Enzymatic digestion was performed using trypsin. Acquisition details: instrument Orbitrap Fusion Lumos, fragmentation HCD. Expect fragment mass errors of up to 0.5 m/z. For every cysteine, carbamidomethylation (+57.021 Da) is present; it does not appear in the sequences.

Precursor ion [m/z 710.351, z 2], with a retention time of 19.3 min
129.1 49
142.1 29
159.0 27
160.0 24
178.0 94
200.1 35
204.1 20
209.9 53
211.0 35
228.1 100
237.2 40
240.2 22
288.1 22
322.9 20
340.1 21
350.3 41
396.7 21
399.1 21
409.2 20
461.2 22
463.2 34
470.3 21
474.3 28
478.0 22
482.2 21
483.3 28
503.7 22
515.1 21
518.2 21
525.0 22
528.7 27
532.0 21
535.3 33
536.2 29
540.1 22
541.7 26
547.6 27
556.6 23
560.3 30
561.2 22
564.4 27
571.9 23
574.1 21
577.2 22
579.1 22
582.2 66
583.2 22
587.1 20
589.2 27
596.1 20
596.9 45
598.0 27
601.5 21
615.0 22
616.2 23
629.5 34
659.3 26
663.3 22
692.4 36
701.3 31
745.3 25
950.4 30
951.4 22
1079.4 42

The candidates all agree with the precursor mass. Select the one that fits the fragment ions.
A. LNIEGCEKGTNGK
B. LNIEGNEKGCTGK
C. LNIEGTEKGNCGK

C (LNIEGTEKGNCGK). Matched b and y ions stand at 7 for A, 8 for B and 12 for C.

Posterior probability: 99%
Identified fragments:
y1-H2O: 129.1
a2: 200.1
y2: 204.1
b2: 228.1
y7++: 396.7
y4-NH3: 461.2
b4: 470.3
y4: 478.0
y5-NH3: 518.2
y5: 535.3
y11++: 596.9
y6: 663.3
p-H2O++: 701.3
y9: 950.4
y9 iso1: 951.4
y10: 1079.4